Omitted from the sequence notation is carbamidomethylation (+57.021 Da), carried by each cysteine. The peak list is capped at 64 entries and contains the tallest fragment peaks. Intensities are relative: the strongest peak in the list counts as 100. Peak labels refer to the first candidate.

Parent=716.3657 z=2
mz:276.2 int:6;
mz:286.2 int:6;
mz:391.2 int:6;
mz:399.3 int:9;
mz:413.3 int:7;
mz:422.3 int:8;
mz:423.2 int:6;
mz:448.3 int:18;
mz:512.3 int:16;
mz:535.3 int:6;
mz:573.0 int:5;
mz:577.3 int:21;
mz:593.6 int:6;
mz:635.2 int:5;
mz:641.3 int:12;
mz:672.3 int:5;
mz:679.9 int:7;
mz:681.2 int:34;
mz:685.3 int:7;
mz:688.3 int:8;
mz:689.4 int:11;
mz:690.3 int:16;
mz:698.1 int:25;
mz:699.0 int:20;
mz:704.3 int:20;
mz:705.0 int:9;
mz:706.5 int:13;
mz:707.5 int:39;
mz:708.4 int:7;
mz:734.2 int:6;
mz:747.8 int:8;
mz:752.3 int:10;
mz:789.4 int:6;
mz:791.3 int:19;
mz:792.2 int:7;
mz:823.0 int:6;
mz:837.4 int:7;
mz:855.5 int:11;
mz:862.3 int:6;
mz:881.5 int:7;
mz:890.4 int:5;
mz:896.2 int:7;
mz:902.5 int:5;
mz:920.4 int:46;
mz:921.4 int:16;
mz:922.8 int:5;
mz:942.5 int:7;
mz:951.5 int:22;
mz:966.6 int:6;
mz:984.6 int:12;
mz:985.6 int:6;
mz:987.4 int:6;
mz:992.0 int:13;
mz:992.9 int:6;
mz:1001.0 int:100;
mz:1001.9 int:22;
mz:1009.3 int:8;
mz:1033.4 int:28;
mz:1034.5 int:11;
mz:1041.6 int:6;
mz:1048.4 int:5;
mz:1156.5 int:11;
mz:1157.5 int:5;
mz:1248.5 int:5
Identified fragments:
y2 +EK: 276.2
y3 +D: 391.2
y4 +G: 448.3
y5 +E: 577.3
y6 +L: 690.3
y7 +T: 791.3
y8 +E: 920.4
y9 +I: 1033.4
b3 +VDA: 286.2
b4 +L: 399.3
b5 +I: 512.3
b6 +E: 641.3
b8 +TL: 855.5
b9 +E: 984.6
b10 +G: 1041.6
b11 +D: 1156.5
y6-H2O: 672.3
y8-H2O: 902.5
b8-H2O: 837.4
b9-H2O: 966.6
p-H2O++: 707.5
y7 iso1: 792.2
y8 iso1: 921.4
b9 iso1: 985.6
y9 iso1: 1034.5
b11 iso1: 1157.5
Match: VDALIETLEGDEK (secure, 99%)
Molecular formula: C61H102N14O25 | Calculated monoisotopic mass: 1430.7141 Da | Precursor error: +1.9 ppm | Bond coverage: 9 of 12 | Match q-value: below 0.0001 | Measured neutral mass: 1430.717 Da | Order not shown by the fragments: V1-A3, E12-K13

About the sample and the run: Material from Eubacterium limosum was analysed. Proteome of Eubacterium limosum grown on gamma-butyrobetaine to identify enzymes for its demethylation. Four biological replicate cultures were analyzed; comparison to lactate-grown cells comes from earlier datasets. Sample conditions: strain: ATCC 8486; genome: CP019962.1; material: cells; treatment: gamma-butyrobetaine as growth substrate; dose: 50 mM; medium: defined anaerobic low salt medium. Proteolytic enzyme: trypsin. The instrument used was Orbitrap Fusion. MS2 resolution: low (0.5 m/z tolerance).